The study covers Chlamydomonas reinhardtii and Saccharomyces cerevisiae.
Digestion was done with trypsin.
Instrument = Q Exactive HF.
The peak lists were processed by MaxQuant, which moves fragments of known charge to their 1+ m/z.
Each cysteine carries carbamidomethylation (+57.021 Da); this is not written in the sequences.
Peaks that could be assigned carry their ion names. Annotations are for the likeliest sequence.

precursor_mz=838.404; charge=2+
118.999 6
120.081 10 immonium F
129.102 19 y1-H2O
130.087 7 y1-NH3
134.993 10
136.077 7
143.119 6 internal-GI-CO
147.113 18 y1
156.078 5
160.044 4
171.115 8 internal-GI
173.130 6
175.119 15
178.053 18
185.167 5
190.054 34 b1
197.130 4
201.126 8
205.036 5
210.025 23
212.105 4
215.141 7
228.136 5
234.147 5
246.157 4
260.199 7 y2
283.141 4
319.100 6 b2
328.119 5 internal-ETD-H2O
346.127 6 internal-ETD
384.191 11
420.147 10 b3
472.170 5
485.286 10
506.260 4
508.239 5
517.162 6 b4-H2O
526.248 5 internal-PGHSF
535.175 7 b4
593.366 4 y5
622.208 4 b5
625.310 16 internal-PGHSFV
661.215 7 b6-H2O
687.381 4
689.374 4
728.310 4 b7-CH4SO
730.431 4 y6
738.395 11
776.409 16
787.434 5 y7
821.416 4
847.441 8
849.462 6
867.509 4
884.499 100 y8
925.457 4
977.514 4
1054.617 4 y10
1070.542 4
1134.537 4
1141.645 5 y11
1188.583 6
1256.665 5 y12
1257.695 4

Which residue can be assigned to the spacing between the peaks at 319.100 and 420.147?
The peaks are 101.047 apart, matching threonine (T) with residue mass 101.048.

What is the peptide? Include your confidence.
(ac)-M(ox)ETDSGIPGHSFVLK - very high, 99%

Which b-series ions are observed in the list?
b1, b2, b3, b4 and b5.

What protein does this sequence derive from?
Dehydrodolichyl diphosphate synthase complex subunit RER2 (RER2, P35196, Saccharomyces cerevisiae), residues 1 to 15.

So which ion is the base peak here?
mz=884.499; ion=y8; description=the last 8 residues (PGHSFVLK), charge 1+

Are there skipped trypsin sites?
No, none.